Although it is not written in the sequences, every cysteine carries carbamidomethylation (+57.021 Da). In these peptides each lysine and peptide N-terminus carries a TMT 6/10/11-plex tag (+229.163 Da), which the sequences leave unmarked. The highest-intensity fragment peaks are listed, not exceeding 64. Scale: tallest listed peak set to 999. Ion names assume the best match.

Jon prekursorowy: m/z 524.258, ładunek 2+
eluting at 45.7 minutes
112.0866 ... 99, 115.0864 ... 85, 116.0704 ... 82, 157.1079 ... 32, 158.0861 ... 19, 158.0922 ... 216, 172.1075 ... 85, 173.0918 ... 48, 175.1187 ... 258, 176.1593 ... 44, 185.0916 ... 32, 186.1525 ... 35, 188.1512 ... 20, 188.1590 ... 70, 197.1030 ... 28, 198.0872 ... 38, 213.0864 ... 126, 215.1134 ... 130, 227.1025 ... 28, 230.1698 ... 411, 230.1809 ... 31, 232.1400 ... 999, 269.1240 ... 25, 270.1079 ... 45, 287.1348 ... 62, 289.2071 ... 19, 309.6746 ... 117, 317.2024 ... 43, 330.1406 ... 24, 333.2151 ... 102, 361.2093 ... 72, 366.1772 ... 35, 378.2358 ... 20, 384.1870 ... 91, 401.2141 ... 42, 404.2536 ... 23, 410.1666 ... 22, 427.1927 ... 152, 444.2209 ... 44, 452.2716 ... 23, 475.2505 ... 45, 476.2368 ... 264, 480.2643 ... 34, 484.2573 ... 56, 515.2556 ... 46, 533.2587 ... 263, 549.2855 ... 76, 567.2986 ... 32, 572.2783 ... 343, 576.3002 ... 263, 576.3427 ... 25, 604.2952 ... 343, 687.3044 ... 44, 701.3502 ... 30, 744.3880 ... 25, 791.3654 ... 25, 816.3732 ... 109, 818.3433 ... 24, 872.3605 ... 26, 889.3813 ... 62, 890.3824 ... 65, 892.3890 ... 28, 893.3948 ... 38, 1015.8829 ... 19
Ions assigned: immonium R-NH3 = 112.0866 | y1-H2O = 157.1079 | y1-NH3 = 158.0922 | y1 = 175.1187 | int(PD-CO) = 185.0916 | int(PD) = 213.0864 | y2-NH3 = 215.1134 | intact tag = 230.1698 | y2 = 232.1400 | int(PDG) = 270.1079 | y3-NH3 = 330.1406 | a1 = 333.2151 | b1 = 361.2093 | y4-NH3 = 427.1927 | y4 = 444.2209 | b2 = 476.2368 | y5 = 515.2556 | b3 = 533.2587 | y6 = 572.2783 | a4 = 576.3002 | b4 = 604.2952 | y7 = 687.3044 | b5 = 701.3502 | b6 = 816.3732
Top hit: MDGAPDGR [99%]
Theoretical neutral mass: 1046.5018 Da | Intensity explained: 72% | Protein match: SWI/SNF-related matrix-associated actin-dependent regulator of chromatin subfamily A member 5 (SMARCA5, O60264) | Organism: Homo sapiens | Observed mass: 1046.501 Da | Order taken from the database: none

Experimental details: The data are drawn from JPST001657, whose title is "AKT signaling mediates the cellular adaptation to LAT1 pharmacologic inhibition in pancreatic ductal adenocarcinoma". The sample was prepared from Homo sapiens. Experimental condition: strain: MIA PaCa-2; material: cells. Protease used: trypsin. MS/MS acquired on Q Exactive.